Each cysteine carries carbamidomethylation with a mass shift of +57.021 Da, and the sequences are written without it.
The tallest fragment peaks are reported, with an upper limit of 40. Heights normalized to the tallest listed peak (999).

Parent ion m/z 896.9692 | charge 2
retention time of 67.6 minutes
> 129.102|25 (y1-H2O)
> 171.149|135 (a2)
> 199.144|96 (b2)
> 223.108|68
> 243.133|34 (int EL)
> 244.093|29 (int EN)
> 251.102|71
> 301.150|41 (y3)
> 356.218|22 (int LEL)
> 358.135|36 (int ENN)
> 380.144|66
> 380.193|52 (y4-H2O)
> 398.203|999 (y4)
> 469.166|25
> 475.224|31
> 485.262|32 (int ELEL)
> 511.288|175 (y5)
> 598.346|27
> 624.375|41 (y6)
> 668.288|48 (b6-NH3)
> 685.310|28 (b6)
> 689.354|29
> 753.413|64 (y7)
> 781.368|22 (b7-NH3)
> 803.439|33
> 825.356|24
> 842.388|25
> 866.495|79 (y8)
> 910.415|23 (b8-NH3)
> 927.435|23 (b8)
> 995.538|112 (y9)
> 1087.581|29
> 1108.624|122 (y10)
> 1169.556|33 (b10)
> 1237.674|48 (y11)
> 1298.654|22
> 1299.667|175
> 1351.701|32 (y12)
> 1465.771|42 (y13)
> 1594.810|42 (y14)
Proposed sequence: VVENNELELEIIPN[Ammonia-loss]GK
Chance of being right: 0.75
Runners-up: none close
Observed mass: 1791.924 Da

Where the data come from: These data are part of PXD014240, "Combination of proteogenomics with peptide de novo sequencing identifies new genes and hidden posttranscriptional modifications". Origin (species): Sordaria macrospora. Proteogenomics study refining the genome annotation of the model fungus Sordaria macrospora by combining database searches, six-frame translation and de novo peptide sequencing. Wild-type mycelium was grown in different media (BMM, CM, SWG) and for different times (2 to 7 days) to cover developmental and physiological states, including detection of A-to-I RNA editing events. Recorded for this sample: strain: R19027 (wild type); genotype: wild type; genome: PRJNA391581; material: mycelium; time: 7 days; medium: BMM liquid medium; method: trypsin digestion, pH 8. The enzyme used for digestion was trypsin.